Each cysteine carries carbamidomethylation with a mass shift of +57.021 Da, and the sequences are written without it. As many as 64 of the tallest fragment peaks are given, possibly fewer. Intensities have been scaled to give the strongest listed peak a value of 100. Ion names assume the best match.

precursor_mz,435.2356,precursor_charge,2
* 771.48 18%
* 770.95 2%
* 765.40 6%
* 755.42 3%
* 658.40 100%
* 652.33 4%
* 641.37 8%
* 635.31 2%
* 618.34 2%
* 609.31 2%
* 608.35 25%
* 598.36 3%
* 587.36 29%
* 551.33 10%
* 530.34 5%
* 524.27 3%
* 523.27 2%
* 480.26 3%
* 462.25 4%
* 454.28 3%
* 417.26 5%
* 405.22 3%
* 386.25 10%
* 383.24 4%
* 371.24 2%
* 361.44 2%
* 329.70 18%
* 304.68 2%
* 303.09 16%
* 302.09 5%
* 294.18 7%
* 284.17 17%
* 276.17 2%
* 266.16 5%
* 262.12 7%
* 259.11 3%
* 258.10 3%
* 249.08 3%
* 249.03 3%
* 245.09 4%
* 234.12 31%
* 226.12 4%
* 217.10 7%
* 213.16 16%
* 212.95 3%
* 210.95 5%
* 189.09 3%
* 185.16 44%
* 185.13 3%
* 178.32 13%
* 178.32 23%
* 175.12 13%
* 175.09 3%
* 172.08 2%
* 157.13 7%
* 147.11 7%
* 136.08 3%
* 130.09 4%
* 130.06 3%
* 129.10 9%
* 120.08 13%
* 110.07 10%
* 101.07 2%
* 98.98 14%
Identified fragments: 147.11 = y1 +K | 284.17 = y2 +H | 383.24 = y3 +V | 454.28 = y4 +A | 551.33 = y5 +P | 276.17 = y5^2 | 608.35 = y6 +G | 304.68 = y6^2 | 755.42 = y7 +F | 262.12 = b2 +NF | 129.10 = y1-18 | 130.09 = y1-17 | 266.16 = y2-18 | 245.09 = b2-17 | 234.12 = a2 | 226.12 = internal GPA | 405.22 = internal PAVH | 110.07 = Imm-H | 120.08 = Imm-F
Rank 1: NFGPAVHK (very strong)
Theoretical neutral mass: 868.4555 Da
Precursor mass error: +1.3 ppm
Explained intensity: 27%
Observed mass: 868.457 Da
Order not shown by the fragments: none
Looks chimeric with: VLAGLNKR [z=2] - 175.12 = y1 | 213.16 = b2 | 417.26 = y3 | 530.34 = y4 | 587.36 = y5 | 658.40 = y6 | 771.48 = y7

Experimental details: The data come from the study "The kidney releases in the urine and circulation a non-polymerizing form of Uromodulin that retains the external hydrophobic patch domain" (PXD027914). Recorded for this sample: organism: Homo sapiens; method: Orbitrap Fusion Lumos, trypsin digest, EThcD. Protease: trypsin. Fragmentation type: HCD.